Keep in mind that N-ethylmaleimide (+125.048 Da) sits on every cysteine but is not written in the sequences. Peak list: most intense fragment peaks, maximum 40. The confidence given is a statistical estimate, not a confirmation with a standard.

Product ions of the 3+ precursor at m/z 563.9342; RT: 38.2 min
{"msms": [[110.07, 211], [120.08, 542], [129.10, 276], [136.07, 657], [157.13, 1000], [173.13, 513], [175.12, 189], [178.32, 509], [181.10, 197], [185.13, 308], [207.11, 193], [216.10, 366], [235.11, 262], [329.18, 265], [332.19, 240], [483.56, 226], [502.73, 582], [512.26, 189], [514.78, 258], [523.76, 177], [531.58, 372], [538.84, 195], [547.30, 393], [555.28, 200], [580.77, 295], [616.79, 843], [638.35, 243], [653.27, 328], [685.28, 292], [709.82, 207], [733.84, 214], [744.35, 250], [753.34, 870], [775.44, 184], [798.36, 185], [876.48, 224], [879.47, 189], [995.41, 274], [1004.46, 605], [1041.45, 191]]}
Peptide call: ALSLDADPEEHPMHK (prob. 90%)
Mods: none
Chemical formula: C72H112N20O25S
Calculated monoisotopic mass: 1688.7828 Da
Matched intensity: 33%
Cleavages seen: 5 of 14
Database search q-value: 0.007
Measured neutral mass: 1688.781 Da
Peak annotations: 110.07 = immonium H | 129.10 = y1-H2O | 157.13 = a2 | 185.13 = b2 | 502.73 = y8++ | 512.26 = y4 | 653.27 = y11++ | 709.82 = y12++ | 753.34 = y13++ | 1004.46 = y8

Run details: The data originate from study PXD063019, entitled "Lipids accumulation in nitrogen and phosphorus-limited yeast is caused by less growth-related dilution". Species in the dataset: Yarrowia lipolytica and Rhodotorula toruloides. Recorded for this sample: strain: IFO0880; material: cells; method: label-free data-dependent acquisition, Orbitrap Fusion Lumos. The enzyme used for digestion was trypsin. The fragments were produced by HCD.